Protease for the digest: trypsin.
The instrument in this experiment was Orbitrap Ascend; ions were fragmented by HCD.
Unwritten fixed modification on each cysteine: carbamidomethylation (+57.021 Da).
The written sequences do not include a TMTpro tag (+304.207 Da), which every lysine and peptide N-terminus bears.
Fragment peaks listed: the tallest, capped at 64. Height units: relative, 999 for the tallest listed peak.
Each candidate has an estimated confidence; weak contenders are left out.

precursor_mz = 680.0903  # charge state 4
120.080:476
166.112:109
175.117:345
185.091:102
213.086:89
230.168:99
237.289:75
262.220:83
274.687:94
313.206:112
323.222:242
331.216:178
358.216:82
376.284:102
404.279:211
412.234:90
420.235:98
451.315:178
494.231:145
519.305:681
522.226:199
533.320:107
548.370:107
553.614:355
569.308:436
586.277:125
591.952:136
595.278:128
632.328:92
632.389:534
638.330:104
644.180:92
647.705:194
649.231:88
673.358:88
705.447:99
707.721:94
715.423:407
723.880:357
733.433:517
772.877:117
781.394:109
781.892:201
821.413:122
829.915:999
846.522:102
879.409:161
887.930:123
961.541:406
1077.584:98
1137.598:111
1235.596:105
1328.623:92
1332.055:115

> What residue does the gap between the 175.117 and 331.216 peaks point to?
The spacing comes out at 156.099. That corresponds to arginine (R), residue mass 156.101.

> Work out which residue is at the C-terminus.
It is arginine (R).

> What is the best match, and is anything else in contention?
VDLTLDPDTAHPALMLS(+79.97)PDRR
Estimated confidence: 99%

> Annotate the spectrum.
[(175.117, "y1+"), (331.216, "y2+"), (166.112, "y2++"), (1235.596, "y10+"), (772.877, "y13++"), (586.277, "y15+++"), (404.279, "b1+"), (519.305, "b2+"), (632.389, "b3+"), (733.433, "b4+"), (846.522, "b5+"), (961.541, "b6+"), (313.206, "y2-H2O+"), (1137.598, "y10-H3PO4+"), (569.308, "y10-H3PO4++"), (673.358, "y12-H3PO4++"), (723.880, "y13-H3PO4++"), (781.394, "y14-H3PO4++"), (829.915, "y15-H3PO4++"), (715.423, "b4-H2O+"), (376.284, "a1+"), (185.091, "DP-CO internal"), (213.086, "DP internal"), (358.216, "LML internal"), (522.226, "PDTAH internal"), (781.892, "y14-H3PO4++ isotope")]

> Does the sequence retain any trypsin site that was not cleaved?
1 missed: after R20.

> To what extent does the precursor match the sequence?
Calculated m/z: 680.0968; error: -9.5 ppm.

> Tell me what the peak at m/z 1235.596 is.
m/z: 1235.596 | Ion: y10+ | Description: the last 10 residues (PALMLSPDRR), charge 1+